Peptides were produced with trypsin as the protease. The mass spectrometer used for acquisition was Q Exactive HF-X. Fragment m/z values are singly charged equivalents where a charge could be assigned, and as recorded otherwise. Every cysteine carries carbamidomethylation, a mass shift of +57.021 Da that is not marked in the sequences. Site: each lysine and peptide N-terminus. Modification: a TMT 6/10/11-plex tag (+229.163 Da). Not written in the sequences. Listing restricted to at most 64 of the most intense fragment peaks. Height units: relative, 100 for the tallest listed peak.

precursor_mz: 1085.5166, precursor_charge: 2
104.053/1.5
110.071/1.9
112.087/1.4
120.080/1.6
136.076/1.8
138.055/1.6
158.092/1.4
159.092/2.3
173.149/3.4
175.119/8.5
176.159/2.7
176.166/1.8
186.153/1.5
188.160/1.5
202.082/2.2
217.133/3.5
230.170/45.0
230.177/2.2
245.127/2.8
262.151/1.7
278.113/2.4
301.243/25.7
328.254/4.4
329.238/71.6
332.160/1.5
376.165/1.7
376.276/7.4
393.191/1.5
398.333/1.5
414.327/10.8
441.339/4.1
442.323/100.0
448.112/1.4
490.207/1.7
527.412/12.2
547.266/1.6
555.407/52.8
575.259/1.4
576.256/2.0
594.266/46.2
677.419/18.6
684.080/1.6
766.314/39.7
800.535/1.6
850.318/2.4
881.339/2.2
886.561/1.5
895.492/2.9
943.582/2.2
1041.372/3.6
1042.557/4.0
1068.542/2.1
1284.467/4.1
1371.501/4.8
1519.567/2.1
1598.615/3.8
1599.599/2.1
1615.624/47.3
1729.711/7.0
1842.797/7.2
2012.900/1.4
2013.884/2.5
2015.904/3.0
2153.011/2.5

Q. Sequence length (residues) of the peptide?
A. Number of residues: 17.

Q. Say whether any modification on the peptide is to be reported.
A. Yes. Mods: deamidation on N12.

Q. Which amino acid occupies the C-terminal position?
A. Arginine (R).

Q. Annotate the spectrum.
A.
- b2, 442.323
- b1, 329.238
- b3, 555.407
- y14, 1615.624
- y5, 594.266
- intact tag, 230.170
- y7, 766.314
- a1, 301.243
- a3, 527.412
- a2, 414.327
- y1, 175.119
- y12, 1371.501
- y11, 1284.467
- y9, 1041.372
- y2-NH3, 245.127
- W immonium, 159.092
- int(SN), 202.082
- b7, 943.582
- y8, 881.339
- y5-H2O, 576.256
- y4-NH3, 490.207
- y3-NH3, 376.165
- y2, 262.151
- F immonium, 120.080
- b6, 886.561
- int(PFS), 332.160
- y3, 393.191
- M immonium, 104.053
- y1-NH3, 158.092
- R-NH3 immonium, 112.087
- int(CDGN[Deamidated]), 448.112
- int(PFSGW), 575.259

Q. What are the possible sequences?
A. VIIPFSGWCDGN[Deamidated]SNMSR (prob. 99%)

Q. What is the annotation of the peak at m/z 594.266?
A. Peak m/z 594.266 -> y5: the last 5 residues (SNMSR), charge 1+.

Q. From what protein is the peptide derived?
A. Plakophilin-1 (PKP1, Q13835), residues 379 to 395.

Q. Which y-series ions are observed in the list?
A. y1, y2, y3, y5, y7, y8, y9, y11, y12 and y14.

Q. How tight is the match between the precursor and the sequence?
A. Calculation gives m/z 1085.5166, hence an error of 0.0 ppm.